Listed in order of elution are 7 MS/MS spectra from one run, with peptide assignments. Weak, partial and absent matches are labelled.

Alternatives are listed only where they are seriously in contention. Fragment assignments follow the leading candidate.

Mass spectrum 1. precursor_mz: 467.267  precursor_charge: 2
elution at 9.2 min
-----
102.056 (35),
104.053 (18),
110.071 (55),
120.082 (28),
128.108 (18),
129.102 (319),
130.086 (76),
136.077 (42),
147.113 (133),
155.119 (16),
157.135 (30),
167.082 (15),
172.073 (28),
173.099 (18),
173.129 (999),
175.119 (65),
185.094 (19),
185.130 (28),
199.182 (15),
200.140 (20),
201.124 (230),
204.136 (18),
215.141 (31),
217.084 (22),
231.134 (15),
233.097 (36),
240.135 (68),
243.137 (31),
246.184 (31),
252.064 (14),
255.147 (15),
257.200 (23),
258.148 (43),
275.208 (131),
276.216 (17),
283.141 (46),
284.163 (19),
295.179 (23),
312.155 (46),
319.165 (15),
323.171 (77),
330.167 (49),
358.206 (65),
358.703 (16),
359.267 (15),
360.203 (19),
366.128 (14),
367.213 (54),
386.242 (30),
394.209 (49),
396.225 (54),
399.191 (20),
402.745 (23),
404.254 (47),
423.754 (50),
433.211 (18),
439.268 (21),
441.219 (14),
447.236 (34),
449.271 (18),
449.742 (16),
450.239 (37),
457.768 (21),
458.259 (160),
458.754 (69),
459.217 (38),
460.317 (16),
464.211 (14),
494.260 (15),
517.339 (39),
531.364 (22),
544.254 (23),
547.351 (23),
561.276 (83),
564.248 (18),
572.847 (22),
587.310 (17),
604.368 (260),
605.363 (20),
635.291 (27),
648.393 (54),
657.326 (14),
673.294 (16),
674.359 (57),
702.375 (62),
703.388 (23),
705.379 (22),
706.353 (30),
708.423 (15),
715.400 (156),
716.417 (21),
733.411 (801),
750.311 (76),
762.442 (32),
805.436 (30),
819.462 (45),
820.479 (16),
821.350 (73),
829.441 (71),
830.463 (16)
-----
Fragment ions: y(1)+ +K 147.113 | y(2)+ +K 275.208 | y(3)+ +E 404.254 | y(4)+ +I 517.339 | y(5)+ +S 604.368 | y(6)+ +E 733.411 | y(6)++ 367.213 | y(7)++ +I 423.754 | b(2)+ +SI 201.124 | b(3)+ +E 330.167 | b(7)++ 394.209 | y(1)-H2O+ 129.102 | y(1)-NH3+ 130.086 | y(2)-H2O+ 257.200 | y(3)-H2O+ 386.242 | y(6)-H2O+ 715.400 | y(6)-H2O++ 358.206 | b(3)-H2O+ 312.155 | b(4)-H2O+ 399.191 | a(2)+ 173.129 | precursor-H2O++ 458.259 | precursor-NH3++ 458.754 | int. ES 217.084 | int. EK-H2O 240.135 | int. EK 258.148 | immonium E 102.056
Ranked matches:
1. SIESIEKK, 98%
Chemical formula: C40H72N10O15 | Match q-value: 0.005 | Protein's organism: Methanococcus maripaludis

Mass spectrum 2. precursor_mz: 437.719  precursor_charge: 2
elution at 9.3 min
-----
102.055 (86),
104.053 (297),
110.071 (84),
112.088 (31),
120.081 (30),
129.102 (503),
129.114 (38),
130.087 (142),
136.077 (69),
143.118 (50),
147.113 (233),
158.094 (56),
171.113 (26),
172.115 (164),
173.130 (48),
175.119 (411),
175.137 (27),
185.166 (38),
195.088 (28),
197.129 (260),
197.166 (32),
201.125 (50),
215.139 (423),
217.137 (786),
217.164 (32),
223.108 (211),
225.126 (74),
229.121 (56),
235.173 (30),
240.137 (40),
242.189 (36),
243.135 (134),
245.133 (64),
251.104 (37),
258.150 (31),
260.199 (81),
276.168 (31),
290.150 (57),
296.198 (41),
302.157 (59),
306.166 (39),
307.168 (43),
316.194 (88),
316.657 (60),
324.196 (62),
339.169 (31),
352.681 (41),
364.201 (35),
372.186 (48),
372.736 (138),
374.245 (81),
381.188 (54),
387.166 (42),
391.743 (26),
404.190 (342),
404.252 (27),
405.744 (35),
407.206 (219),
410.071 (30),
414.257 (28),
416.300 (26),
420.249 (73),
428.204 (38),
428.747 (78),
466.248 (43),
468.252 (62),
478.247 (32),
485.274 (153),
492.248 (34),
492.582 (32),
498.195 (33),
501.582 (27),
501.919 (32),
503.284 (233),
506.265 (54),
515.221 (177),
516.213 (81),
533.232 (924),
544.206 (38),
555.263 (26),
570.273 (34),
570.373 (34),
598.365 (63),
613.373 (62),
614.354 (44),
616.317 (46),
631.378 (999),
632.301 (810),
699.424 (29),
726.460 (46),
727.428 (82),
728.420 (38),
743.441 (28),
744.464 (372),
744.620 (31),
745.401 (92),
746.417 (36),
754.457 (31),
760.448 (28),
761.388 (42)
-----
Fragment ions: y(1)+ +R 175.119 | y(2)+ +D 290.150 | y(3)+ +N 404.190 | y(4)+ +E 533.232 | y(5)+ +V 632.301 | y(5)++ 316.657 | b(2)+ +EL 243.135 | y(1)-NH3+ 158.094 | y(3)-NH3+ 387.166 | y(4)-H2O+ 515.221 | b(2)-H2O+ 225.126 | b(3)-H2O+ 324.196 | a(1)+ 102.055 | a(2)+ 215.139 | immonium R-NH3 112.088 | immonium R 129.114
Ranked matches:
1. ELVENDR, 85%
2. another sequence or form, 15%
Chemical formula: C35H59N11O15 | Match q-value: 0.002 | Protein's organism: Methanococcus maripaludis
Probable co-eluting peptide: MIKENLK (2+), giving y(1)+ 147.113 | b(2)+ 245.133 | y(2)+ 260.199 | y(4)+ 503.284 | b(5)+ 616.317 | y(5)+ 631.378 | y(6)+ 744.464

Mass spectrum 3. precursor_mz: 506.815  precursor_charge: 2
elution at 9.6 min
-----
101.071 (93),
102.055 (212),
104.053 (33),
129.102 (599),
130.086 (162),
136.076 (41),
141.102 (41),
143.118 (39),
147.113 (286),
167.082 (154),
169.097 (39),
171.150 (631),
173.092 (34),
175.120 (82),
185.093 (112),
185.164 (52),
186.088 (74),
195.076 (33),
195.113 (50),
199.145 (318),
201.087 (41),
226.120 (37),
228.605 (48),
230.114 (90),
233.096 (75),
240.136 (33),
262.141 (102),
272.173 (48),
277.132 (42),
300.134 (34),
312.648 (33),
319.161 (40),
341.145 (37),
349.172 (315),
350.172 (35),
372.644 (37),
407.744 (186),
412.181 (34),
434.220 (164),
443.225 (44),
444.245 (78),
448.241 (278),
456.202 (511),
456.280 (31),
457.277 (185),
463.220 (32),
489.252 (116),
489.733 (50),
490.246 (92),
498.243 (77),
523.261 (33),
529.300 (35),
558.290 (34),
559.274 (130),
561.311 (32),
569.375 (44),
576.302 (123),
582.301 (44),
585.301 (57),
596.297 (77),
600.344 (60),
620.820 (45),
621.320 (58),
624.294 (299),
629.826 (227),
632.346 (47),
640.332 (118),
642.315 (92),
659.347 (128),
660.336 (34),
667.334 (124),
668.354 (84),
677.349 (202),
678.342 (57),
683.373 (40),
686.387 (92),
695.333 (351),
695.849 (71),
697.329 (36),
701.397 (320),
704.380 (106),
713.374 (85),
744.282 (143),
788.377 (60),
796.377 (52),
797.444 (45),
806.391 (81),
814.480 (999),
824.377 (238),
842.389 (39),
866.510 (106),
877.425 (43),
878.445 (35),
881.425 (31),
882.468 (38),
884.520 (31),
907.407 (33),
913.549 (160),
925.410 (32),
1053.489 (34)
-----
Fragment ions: y(1)+ +K 147.113 | y(4)+ +PAE 444.245 | y(5)+ +R 600.344 | y(6)+ +T 701.397 | y(7)+ +I 814.480 | y(7)++ 407.744 | y(8)+ +V 913.549 | y(8)++ 457.277 | b(2)+ +VV 199.145 | b(5)+ +ITR 569.375 | b(8)+ +PAE 866.510 | y(1)-H2O+ 129.102 | y(1)-NH3+ 130.086 | y(7)-NH3+ 797.444 | a(2)+ 171.150 | immonium E 102.055
Ranked matches:
1. VVITRPAEK, 95%
Chemical formula: C45H81N13O13 | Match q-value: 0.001 | Protein's organism: Methanococcus maripaludis
Probable co-eluting peptide: EMGRPAAETQVSDK (3+), giving y(2)+ 262.141 | y(3)+ 349.172 | y(4)+ 448.241 | y(5)+ 576.302 | y(6)+ 677.349 | y(7)+ 806.391 | b(8)+ 842.389 | y(8)+ 877.425

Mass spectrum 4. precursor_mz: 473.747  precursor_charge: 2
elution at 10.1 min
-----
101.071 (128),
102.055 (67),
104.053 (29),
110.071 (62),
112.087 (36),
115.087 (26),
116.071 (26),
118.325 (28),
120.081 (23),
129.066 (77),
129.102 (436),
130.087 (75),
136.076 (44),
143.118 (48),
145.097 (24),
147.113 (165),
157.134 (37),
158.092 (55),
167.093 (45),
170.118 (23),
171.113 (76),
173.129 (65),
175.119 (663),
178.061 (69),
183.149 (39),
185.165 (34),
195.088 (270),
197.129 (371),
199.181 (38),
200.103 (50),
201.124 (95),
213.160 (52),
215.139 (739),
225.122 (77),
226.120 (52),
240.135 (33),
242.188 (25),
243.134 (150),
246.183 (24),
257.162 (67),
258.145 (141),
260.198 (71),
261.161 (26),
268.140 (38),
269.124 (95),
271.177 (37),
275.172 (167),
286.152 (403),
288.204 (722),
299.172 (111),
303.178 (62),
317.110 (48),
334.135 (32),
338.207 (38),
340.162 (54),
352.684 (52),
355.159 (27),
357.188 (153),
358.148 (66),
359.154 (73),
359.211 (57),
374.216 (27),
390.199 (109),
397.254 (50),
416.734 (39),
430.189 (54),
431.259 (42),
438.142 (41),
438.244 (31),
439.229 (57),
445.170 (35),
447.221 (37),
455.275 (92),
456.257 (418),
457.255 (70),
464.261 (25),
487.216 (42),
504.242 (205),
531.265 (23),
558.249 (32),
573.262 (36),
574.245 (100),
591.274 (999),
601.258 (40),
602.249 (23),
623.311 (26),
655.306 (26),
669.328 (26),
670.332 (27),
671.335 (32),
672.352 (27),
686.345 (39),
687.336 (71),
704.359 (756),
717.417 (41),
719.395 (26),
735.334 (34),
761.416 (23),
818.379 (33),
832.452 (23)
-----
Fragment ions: y(1)+ +K 147.113 | y(2)+ +Q 275.172 | y(3)+ +D 390.199 | y(4)+ +N 504.242 | y(5)+ +S 591.274 | y(6)+ +L 704.359 | y(6)++ 352.684 | b(2)+ +EI 243.134 | y(1)-H2O+ 129.102 | y(1)-NH3+ 130.087 | y(2)-H2O+ 257.162 | y(2)-NH3+ 258.145 | y(4)-NH3+ 487.216 | y(5)-H2O+ 573.262 | y(5)-NH3+ 574.245 | y(6)-H2O+ 686.345 | y(6)-NH3+ 687.336 | b(2)-H2O+ 225.122 | b(3)-H2O+ 338.207 | a(1)+ 102.055 | a(2)+ 215.139 | int. SND 317.110 | int. SNDQ 445.170 | immonium Q 101.071
Ranked matches:
1. EILSNDQK, 98%
Chemical formula: C39H67N11O16 | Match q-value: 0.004 | Protein's organism: Methanococcus maripaludis

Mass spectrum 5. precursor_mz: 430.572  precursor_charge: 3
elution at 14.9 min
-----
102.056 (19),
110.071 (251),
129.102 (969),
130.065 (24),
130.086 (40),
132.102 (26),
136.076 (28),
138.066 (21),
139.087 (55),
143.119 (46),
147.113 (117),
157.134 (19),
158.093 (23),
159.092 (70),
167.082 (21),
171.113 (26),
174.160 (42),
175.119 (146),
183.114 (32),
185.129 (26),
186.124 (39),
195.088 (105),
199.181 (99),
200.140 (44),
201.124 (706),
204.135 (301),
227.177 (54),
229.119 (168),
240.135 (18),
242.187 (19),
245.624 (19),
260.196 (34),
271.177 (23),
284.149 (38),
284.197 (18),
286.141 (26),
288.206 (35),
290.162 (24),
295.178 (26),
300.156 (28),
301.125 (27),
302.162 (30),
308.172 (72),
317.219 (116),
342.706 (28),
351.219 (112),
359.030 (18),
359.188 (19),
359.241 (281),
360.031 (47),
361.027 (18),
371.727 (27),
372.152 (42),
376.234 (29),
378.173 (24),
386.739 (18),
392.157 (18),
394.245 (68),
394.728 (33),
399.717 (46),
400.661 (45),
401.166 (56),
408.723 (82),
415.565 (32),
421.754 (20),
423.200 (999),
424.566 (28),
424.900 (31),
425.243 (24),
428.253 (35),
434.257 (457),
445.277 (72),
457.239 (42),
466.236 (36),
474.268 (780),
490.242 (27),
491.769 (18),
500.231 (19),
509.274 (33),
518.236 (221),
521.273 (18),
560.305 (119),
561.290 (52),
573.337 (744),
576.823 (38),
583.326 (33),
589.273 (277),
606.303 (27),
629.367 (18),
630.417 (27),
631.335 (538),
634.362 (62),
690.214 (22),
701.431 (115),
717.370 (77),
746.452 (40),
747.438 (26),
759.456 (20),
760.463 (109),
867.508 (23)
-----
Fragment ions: -
Ranked matches: unidentified

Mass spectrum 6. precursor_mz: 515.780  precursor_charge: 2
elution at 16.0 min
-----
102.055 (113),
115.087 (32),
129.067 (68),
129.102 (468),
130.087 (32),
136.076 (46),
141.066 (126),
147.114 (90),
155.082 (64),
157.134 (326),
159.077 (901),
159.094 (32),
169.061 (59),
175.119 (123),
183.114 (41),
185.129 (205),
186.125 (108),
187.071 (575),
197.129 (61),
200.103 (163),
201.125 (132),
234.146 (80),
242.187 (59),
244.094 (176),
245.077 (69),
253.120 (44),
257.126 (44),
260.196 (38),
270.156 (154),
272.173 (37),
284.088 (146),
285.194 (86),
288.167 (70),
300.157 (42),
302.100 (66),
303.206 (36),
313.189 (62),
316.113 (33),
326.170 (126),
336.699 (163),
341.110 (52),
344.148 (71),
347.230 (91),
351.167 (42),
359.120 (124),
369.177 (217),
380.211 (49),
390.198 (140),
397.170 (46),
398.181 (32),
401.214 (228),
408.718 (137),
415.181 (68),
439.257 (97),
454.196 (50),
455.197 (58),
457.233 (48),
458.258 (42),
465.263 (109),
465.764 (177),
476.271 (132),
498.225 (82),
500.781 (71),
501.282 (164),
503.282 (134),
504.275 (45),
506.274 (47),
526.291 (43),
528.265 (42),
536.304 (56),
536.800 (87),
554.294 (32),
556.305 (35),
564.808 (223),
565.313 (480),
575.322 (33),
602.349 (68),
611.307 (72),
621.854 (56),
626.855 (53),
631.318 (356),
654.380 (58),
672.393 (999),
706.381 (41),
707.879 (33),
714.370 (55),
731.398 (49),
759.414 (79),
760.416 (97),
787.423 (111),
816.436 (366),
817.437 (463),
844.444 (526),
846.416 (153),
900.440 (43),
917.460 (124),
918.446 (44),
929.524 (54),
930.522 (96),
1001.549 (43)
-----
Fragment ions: y(3)+ +KEN 390.198 | y(4)+ +L 503.282 | y(5)+ +V 602.349 | y(6)+ +E 731.398 | y(7)+ +D 846.416 | y(8)+ +A 917.460 | b(2)+ +IA 185.129 | b(3)+ +D 300.157 | b(5)+ +EV 528.265 | y(2)-H2O+ 244.094 | y(2)-NH3+ 245.077 | y(6)-NH3+ 714.370 | y(8)-NH3+ 900.440 | a(2)+ 157.134 | immonium E 102.055
Ranked matches:
1. IADEVLKEN, 85%
2. another sequence or form, 15%
Chemical formula: C44H75N11O17 | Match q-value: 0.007 | Protein's organism: Methanococcus maripaludis
Probable co-eluting peptide: EGDIGAAIGKGGENVR (3+), giving y(1)+ 175.119 | b(2)+ 187.071 | b(3)+ 302.100 | b(4)+ 415.181 | y(6)+ 631.318 | y(7)+ 759.414 | y(8)+ 816.436

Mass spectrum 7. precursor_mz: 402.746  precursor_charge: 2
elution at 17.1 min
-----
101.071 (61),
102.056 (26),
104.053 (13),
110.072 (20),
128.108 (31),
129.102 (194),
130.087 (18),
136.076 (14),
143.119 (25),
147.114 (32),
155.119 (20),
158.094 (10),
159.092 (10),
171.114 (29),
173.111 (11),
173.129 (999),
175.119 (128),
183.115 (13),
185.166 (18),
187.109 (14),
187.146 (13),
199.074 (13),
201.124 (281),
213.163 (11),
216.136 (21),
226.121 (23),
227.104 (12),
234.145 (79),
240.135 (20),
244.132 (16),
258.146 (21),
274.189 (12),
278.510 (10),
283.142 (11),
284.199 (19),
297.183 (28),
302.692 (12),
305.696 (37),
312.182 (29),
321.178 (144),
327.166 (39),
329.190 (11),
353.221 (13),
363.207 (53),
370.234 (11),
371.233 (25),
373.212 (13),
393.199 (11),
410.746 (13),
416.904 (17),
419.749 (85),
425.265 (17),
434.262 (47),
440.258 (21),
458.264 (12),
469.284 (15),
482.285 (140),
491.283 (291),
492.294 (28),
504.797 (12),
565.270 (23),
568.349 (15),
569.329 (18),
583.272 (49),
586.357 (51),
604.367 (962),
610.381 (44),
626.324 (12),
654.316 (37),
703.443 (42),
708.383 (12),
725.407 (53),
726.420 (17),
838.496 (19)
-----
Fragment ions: y(1)+ +K 147.114 | y(2)+ +S 234.145 | y(3)+ +S 321.178 | y(4)+ +L 434.262 | y(5)+ +G 491.283 | y(6)+ +L 604.367 | y(6)++ 302.692 | y(7)+ +V 703.443 | b(2)+ +TV 201.124 | b(4)+ +LG 371.233 | y(1)-H2O+ 129.102 | y(1)-NH3+ 130.087 | y(2)-H2O+ 216.136 | y(6)-H2O+ 586.357 | b(2)-H2O+ 183.115 | b(4)-H2O+ 353.221 | a(2)+ 173.129 | int. LG-CO 143.119 | int. LG 171.114 | int. GLS-H2O 240.135 | int. GLS 258.146 | int. LGL 284.199
Ranked matches:
1. TVLGLSSK, 99%
Chemical formula: C35H65N9O12 | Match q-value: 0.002 | Protein's organism: Methanococcus maripaludis
Probable co-eluting peptide: EDVKEAVLDKGLHR (4+), giving y(1)+ 175.119 | y(3)+ 425.265 | y(4)+ 482.285 | y(5)+ 610.381 | y(6)+ 725.407 | y(7)+ 838.496

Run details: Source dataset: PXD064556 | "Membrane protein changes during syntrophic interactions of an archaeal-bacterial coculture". Species in the dataset: Nitratidesulfovibrio vulgaris str. Hildenborough and Methanococcus maripaludis S2. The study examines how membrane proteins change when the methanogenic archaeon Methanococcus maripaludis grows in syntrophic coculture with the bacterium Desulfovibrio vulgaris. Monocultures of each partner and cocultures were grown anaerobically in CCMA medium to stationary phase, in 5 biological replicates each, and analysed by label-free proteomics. Protein cleavage by trypsin. The mass spectrometer used was Orbitrap Exploris 480, with HCD as the fragmentation method.